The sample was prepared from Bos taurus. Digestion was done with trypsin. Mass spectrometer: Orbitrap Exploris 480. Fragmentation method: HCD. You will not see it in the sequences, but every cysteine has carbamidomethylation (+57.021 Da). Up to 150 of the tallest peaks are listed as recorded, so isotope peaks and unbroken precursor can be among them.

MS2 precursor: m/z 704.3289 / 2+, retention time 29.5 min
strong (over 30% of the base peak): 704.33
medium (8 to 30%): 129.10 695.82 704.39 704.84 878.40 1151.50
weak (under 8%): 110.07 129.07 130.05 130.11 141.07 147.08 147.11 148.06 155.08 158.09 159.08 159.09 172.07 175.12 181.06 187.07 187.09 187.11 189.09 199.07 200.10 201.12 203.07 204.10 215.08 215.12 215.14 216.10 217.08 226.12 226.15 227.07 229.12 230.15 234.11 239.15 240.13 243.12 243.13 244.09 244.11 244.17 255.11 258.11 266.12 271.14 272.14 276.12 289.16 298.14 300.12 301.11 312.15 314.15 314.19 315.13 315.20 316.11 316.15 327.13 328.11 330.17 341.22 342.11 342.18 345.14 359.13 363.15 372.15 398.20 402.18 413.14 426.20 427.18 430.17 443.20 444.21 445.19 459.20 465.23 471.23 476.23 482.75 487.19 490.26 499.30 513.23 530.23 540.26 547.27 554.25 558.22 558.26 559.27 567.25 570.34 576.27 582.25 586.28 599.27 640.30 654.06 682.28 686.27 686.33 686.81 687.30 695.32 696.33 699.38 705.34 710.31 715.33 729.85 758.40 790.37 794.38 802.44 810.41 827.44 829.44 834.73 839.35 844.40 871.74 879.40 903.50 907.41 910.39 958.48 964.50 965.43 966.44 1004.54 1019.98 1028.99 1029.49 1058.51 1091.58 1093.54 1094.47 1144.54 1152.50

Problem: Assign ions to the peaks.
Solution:
158.09	y1-NH3
175.12	y1
239.15	b2-H2O
240.13	b2-NH3
289.16	y3
312.15	int(PVD)
426.20	b4-NH3
513.23	b5-NH3
567.25	y5
640.30	y12++
682.28	y6
695.32	precursor-H2O++
695.82	precursor-H2O++ 13C
696.33	precursor-H2O++ 13C2
704.33	precursor++
878.40	y8
879.40	y8 13C
965.43	y9
966.44	y9 13C
1094.47	y10
1151.50	y11
1152.50	y11 13C

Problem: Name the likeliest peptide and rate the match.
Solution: QKGESPVDYDGGR - near certain, 99%